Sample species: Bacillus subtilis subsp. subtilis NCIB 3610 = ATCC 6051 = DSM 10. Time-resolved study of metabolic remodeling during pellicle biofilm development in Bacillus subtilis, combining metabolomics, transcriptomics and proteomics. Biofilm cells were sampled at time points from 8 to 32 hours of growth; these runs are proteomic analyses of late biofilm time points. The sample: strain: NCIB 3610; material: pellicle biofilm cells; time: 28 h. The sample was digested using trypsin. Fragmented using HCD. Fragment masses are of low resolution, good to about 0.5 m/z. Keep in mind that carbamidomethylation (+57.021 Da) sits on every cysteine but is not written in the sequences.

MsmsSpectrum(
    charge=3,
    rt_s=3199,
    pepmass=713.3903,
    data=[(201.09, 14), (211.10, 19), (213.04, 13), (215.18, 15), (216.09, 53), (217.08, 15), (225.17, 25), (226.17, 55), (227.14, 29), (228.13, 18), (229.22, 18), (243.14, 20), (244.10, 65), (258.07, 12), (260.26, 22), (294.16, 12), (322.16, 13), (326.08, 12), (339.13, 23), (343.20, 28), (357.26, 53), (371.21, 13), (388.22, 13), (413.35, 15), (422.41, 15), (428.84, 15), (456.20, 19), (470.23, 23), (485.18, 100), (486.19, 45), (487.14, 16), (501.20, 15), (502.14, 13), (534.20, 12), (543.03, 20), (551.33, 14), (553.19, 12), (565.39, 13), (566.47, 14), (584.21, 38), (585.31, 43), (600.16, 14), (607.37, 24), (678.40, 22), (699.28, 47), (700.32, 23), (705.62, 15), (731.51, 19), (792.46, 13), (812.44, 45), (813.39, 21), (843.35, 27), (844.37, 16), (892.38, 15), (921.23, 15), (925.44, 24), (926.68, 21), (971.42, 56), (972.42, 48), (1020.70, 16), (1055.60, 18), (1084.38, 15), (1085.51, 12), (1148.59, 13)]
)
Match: RWLEEEQIEILDVPQLK
Conf.: 0.99
Calculated mass: 2137.1419 Da
Error: +3.3 ppm
Share of listed intensity explained: 45%
Bonds covered: 12 of 16
Protein: N-acetylcysteine deacetylase (scmP, P54955)
Location: 36-52
Species: Bacillus subtilis
Observed mass: 2137.149 Da
Residues whose order the peaks leave open: R1-W2, D12-V13, L16-K17
Ion assignments:
mz,ion
485.18,y4
971.42,b7
699.28,y6
486.19,y4 M+1
812.44,y7
585.31,b4
584.21,y5 or y10^2
343.20,b2
843.35,b6
925.44,y8
607.37,b9^2
700.32,y6 M+1
260.26,y2
813.39,y7 M+1
543.03,b8^2
243.14,y2-NH3 or y4^2
456.20,b3
844.37,b6 M+1
1084.38,b8
422.41,b6^2
371.21,y3-NH3
388.22,y3
1085.51,b8 M+1
326.08,b2-NH3